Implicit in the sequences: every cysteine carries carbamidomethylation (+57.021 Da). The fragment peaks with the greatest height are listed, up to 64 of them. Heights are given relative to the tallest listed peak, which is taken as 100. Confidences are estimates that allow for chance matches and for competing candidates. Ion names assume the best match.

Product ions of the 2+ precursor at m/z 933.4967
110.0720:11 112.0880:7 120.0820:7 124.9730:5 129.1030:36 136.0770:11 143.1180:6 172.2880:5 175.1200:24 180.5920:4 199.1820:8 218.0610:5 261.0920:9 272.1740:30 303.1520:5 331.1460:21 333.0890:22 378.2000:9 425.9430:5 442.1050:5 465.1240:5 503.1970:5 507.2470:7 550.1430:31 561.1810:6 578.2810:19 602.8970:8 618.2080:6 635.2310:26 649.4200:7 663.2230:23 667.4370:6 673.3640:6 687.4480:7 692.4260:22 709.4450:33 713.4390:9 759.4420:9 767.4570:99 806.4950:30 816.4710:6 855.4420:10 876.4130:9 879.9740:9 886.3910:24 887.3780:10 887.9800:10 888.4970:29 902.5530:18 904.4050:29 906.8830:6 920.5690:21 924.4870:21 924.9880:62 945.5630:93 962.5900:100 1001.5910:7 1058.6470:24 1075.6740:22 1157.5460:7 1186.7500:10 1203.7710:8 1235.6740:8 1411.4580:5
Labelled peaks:
112.0880 immonium R-NH3
175.1200 y_1
218.0610 b_2
272.1740 y_2
331.1460 int(CGI)
333.0890 b_3
550.1430 b_5
635.2310 a_6
663.2230 b_6
687.4480 y_13^2
692.4260 y_6-NH3
709.4450 y_6
767.4570 y_14^2
816.4710 y_15-NH3^2
876.4130 a_8
886.3910 b_8-H2O
887.3780 b_8-NH3
904.4050 b_8
924.4870 precursor-H2O^2
924.9880 precursor-NH3^2
945.5630 y_9-NH3
962.5900 y_9
1058.6470 y_10-NH3
1075.6740 y_10
1157.5460 b_11
1186.7500 y_11-NH3
1203.7710 y_11
Peptide candidates:
  CGDCGIKLPGVPALRPR 99%
Molecular formula: C79H136N26O22S2
Precursor error: +1.3 ppm
Intensity explained: 68%
Bond coverage: 10 of 16
Source protein: 60S ribosomal protein L34 (NCU07857, Q7RVY8)
Protein positions: 45-61
Taxon: Neurospora crassa
Neutral mass: 1864.979 Da
Stretches of unproven order: C1-G2, P9-V11, P12-R15

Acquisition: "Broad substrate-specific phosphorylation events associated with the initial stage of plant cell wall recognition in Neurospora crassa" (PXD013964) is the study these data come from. The sample analysed here came from Neurospora crassa. Sample conditions: strain: FGSC 2489; genotype: wild type; medium: Vogel's salts, pre-grown on 2% sucrose; treatment: D-xylose; dose: 2 mM; time: 2 minute. Protein cleavage by trypsin. Spectra were acquired on Q Exactive.